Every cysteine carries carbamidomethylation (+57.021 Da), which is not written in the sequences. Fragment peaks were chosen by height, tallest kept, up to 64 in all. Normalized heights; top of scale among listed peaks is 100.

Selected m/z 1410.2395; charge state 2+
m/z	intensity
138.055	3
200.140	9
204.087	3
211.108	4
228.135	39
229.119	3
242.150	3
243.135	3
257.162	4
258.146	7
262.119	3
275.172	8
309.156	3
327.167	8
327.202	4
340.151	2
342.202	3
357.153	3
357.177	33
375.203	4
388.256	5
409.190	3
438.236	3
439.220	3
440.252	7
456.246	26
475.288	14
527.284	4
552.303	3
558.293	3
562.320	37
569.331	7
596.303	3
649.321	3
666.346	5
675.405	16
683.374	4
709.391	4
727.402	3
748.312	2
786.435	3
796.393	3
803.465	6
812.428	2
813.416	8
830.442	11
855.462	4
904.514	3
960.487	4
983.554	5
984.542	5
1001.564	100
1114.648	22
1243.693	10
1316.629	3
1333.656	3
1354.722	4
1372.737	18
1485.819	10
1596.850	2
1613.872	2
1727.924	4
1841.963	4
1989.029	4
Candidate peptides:
1) NLEVLNFFNNQIEELPTQISSLQK picked at isotope +1 | 0.90
Formula: C126H200N32O41
Explained intensity: 95%
Bond coverage: 21 of 23
Protein: Ras suppressor protein 1 (RSU1, Q15404)
Observed mass: 2818.464 Da (M+1 peak)
Order taken from the database: N1-L2, Q23-K24
What each peak is: a2 (200.140), b2-NH3 (211.108), b2 (228.135), internal EV (229.119), internal QI (242.150), internal LE (243.135), y2-H2O (257.162), y2-NH3 (258.146), internal NF (262.119), y2 (275.172), internal PTQ-H2O (309.156), internal PTQ (327.167), internal VLN (327.202), b3-NH3 (340.151), internal LEV (342.202), internal NNQ (357.153), b3 (357.177), internal LNF (375.203), y3 (388.256), internal NFF (409.190), b4-H2O (438.236), b4-NH3 (439.220), internal LPTQ (440.252), b4 (456.246), y4 (475.288), internal PTQIS (527.284), b5-NH3 (552.303), y5 (562.320), b5 (569.331), b6-NH3 (666.346), y6 (675.405), b6 (683.374), y7-NH3 (786.435), y7 (803.465), b7-H2O (812.428), b7-NH3 (813.416), b7 (830.442), y15-H2O++ (855.462), y8 (904.514), b8-NH3 (960.487), y9-H2O (983.554), y9-NH3 (984.542), y9 (1001.564), y10 (1114.648), y11 (1243.693), b11-NH3 (1316.629), b11 (1333.656), y12-H2O (1354.722), y12 (1372.737), y13 (1485.819), y14-NH3 (1596.850), y14 (1613.872), y15 (1727.924), y16 (1841.963), y17 (1989.029)

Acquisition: Species: Homo sapiens. Sample details: material: kidney tissue; method: LC-MS/MS, Q Exactive HF. The protease used was trypsin. Fragmentation mode: HCD.